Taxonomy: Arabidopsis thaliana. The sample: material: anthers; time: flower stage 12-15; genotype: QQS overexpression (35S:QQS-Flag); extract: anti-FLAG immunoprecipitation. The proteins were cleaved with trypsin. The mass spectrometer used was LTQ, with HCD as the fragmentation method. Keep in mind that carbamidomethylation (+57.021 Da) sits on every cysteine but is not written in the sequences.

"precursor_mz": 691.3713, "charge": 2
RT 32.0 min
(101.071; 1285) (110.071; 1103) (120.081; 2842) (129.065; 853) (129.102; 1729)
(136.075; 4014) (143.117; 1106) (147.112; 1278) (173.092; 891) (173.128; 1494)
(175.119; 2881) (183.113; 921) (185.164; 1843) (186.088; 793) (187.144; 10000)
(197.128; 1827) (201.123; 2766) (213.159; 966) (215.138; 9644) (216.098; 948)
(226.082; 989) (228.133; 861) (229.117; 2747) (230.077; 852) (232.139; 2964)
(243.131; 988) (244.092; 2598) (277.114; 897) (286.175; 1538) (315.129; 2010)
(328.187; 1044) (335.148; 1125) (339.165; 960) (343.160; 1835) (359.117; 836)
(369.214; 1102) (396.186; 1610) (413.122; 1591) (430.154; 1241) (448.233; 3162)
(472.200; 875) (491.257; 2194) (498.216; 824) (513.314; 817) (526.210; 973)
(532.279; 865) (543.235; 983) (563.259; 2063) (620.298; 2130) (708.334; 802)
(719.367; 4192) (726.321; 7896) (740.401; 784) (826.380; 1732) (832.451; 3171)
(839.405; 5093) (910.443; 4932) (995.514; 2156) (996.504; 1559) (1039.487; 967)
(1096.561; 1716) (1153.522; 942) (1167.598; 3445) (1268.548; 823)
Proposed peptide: TIATYIVEGGTTR (99%)
Mass error: +2.3 ppm | Share of listed intensity explained: 43% | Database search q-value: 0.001
Peaks accounted for: y_1 at 175.119, y_5 at 491.257, y_6 at 620.298, y_7 at 719.367, y_8 at 832.451, y_9 at 995.514, y_10 at 1096.561, y_11 at 1167.598, b_2 at 215.138, b_3 at 286.175, b_2-H2O at 197.128, b_4-H2O at 369.214, b_5-H2O at 532.279, a_2 at 187.144, int. GGT at 216.098, int. EGG-H2O at 226.082, int. EGG at 244.092, int. VEGG at 343.160, Y immonium at 136.075